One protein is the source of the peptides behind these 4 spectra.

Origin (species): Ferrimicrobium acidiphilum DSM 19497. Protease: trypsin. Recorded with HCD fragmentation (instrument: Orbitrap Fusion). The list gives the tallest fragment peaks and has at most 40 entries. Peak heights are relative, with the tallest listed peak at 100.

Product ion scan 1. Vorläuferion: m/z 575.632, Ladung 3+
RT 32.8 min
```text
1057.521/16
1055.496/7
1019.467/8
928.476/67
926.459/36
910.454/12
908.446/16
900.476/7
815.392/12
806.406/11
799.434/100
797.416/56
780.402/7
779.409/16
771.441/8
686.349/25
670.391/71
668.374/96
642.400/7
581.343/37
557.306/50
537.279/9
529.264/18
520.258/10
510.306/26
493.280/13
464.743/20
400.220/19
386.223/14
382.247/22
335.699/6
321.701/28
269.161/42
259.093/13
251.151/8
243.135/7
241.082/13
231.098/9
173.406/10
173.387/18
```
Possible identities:
  LGRTELEEESAQLHL, secure
Peaks accounted for:
231.098  int(TE)
241.082  int(EE-H2O)
243.135  int(EL)
251.151  y2-H2O
259.093  int(EE)
269.161  y2
335.699  b6^2
382.247  y3
400.220  b7^2
464.743  b8^2
493.280  y4-NH3
510.306  y4
520.258  b9-H2O^2
529.264  b9^2
557.306  b5
581.343  y5
642.400  a6
668.374  y6
670.391  b6
771.441  a7
779.409  y7-H2O
797.416  y7
799.434  b7
806.406  y14^2
900.476  a8
908.446  y8-H2O
926.459  y8
928.476  b8
1055.496  y9
1057.521  b9

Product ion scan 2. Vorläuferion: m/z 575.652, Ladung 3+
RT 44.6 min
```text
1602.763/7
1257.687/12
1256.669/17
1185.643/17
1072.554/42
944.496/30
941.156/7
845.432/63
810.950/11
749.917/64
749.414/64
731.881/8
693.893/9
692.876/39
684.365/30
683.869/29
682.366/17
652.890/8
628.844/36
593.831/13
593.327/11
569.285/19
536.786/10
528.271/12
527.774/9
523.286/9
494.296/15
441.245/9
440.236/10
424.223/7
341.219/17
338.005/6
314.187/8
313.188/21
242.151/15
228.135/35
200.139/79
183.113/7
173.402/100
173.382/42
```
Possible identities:
  NLLQAIQVYIEHQR, secure
Peaks accounted for:
200.139  a2
228.135  b2
242.151  int(LQ)
313.188  int(LQA)
341.219  b3
440.236  y3
441.245  int(QAIQ)
523.286  b5-NH3
527.774  y8-H2O^2
528.271  y8-NH3^2
536.786  y8^2
569.285  y4
593.327  y9^2
593.831  y9^2 M+1
628.844  y10^2
682.366  y5
683.869  y11-H2O^2
684.365  y11-NH3^2
692.876  y11^2
749.414  y12^2
749.917  y12^2 M+1
845.432  y6
944.496  y7
1072.554  y8
1185.643  y9
1256.669  y10

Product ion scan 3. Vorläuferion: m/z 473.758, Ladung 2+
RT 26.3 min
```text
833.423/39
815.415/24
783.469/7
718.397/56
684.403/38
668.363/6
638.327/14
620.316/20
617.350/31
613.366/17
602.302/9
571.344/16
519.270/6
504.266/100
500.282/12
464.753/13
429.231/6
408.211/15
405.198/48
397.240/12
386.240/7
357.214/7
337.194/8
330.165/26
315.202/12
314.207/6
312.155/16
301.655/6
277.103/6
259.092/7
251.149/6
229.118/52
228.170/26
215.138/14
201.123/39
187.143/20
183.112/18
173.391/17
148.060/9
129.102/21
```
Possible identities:
  LDTIVKEE, secure
Peaks accounted for:
148.060  y1
187.143  int(TI-CO)
201.123  a2
215.138  int(TI)
228.170  int(VK)
229.118  b2
259.092  y2-H2O
277.103  y2
312.155  b3-H2O
314.207  int(TIV)
330.165  b3
357.214  int(VKE)
405.198  y3
408.211  y7-H2O^2
429.231  int(DTIV)
464.753  p-H2O^2
504.266  y4
617.350  y5
718.397  y6
815.415  y7-H2O
833.423  y7

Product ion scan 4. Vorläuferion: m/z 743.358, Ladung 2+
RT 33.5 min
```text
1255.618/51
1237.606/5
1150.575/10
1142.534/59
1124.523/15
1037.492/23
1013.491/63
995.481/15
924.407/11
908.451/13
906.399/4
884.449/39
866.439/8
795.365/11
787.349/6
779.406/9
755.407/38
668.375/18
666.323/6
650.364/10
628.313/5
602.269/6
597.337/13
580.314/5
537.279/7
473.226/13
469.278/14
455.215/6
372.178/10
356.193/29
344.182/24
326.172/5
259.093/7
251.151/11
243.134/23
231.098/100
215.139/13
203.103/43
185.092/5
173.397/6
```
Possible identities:
  TELEEESAQLHLS, secure
Peaks accounted for:
203.103  a2
215.139  int(EL-CO)
231.098  b2
243.134  int(EL)
251.151  int(LH)
259.093  int(EE)
326.172  b3-H2O
344.182  b3
356.193  y3
372.178  int(ELE)
455.215  b4-H2O
469.278  y4
473.226  b4
580.314  y5-NH3
597.337  y5
602.269  b5
628.313  y11^2
650.364  y6-H2O
668.375  y6
755.407  y7
866.439  y8-H2O
884.449  y8
995.481  y9-H2O
1013.491  y9
1124.523  y10-H2O
1142.534  y10
1237.606  y11-H2O
1255.618  y11

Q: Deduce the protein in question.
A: DNA topoisomerase (ATP-hydrolyzing) (gyrA, A0A0D8FTI6).

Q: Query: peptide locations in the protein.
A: NLLQAIQVYIEHQR (350-363), LGRTELEEESAQLHL (440-454), TELEEESAQLHLS (443-455), LDTIVKEE (469-476).

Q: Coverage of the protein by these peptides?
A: covered=38; length=820 residues; coverage=5%